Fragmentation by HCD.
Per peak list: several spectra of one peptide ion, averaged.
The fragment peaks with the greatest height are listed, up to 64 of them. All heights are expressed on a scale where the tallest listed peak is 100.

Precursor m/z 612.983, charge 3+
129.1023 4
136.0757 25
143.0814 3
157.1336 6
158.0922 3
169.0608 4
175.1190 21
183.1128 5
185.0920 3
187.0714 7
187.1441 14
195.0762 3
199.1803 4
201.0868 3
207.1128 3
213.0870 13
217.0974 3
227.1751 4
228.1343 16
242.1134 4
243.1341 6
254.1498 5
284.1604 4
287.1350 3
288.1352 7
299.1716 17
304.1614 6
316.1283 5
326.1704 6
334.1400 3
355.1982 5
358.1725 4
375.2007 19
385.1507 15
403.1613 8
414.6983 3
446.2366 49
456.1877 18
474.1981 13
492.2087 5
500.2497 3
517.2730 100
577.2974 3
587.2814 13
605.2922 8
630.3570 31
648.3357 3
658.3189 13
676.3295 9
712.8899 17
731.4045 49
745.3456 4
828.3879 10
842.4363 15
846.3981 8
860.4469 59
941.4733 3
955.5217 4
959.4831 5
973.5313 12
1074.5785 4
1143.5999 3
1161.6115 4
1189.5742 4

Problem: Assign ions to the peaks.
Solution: y1 175.12; y2 304.16; y3 375.20; y4 446.24; y5 517.27; y6 630.36; y7 731.40; y8 860.45; y9 973.53; y10 1074.58; y11 1161.61; b2 187.07; b3 334.14; b5 492.21; b6 605.29; b7 676.33; y1-NH3 158.09; y2-NH3 287.14; y3-NH3 358.17; y5-NH3 500.25; y8-H2O 842.44; y9-H2O 955.52; y11-H2O 1143.60; b2-H2O 169.06; b3-H2O 316.13; b4-H2O 403.16; b5-H2O 474.20; b6-H2O 587.28; b7-H2O 658.32; b8-H2O 745.35; b9-H2O 846.40; b10-H2O 959.48; b12-H2O 1189.57; a6 577.30; a7 648.34; int AA 143.08; int AE 201.09; int IE 243.13

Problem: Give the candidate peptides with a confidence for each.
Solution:
1. EGFSALASTIETLAAAER (confidence 99%)

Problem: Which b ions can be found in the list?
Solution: b2, b3, b5, b6 and b7.

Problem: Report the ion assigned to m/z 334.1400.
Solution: m/z 334.1400 is identified as b3, representing the first 3 residues (EGF), charge 1+.

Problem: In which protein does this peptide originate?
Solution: Histidinol dehydrogenase (hisD, P06988), residues 398 to 415.

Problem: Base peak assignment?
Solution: m/z 517.2730 is y5: the last 5 residues (AAAER), charge 1+.